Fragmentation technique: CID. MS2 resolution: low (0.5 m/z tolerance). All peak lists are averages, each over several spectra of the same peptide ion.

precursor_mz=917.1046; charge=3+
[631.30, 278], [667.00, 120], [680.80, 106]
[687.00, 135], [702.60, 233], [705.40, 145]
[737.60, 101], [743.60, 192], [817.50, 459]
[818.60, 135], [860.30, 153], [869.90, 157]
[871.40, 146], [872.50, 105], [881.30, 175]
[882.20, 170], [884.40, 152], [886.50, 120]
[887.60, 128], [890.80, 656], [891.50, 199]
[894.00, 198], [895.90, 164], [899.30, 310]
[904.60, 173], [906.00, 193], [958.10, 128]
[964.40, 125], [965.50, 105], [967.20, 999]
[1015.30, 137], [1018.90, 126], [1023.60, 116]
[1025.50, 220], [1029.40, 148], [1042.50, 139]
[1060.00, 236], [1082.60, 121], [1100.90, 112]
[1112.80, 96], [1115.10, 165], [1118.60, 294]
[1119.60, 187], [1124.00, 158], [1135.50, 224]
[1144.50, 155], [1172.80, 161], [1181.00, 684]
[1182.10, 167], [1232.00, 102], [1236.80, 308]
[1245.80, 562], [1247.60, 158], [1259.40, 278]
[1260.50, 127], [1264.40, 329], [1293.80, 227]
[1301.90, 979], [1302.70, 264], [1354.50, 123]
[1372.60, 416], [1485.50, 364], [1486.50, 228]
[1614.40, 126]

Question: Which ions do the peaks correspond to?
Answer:
631.30: y5
817.50: y7 +DA
964.40: y8 +F
1135.50: y10 +GN
1264.40: y11 +E
860.30: y15^2
1042.50: y18^2 +SDY
1124.00: y19^2 +Y
1144.50: b10
1259.40: b11 +D
1372.60: b12 +L
687.00: b12^2
1485.50: b13 +L
743.60: b13^2
967.20: b17^2
1060.00: b19^2 +DA
1245.80: b22^2 +NQE
1247.60: y11-NH3
884.40: b16-H2O^2
958.10: b17-H2O^2
1236.80: b22-H2O^2
1181.00: b21^2 or y20^2
1301.90: y23^2 or b23^2
818.60: y7 13C
1260.50: b11 13C
1486.50: b13 13C

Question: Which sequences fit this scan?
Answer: FGGQIYSDYLDLLEGNFDANQELK 99%

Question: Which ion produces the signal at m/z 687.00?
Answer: You are looking at b12^2 at m/z 687.00, which corresponds to the first 12 residues (FGGQIYSDYLDL), charge 2+.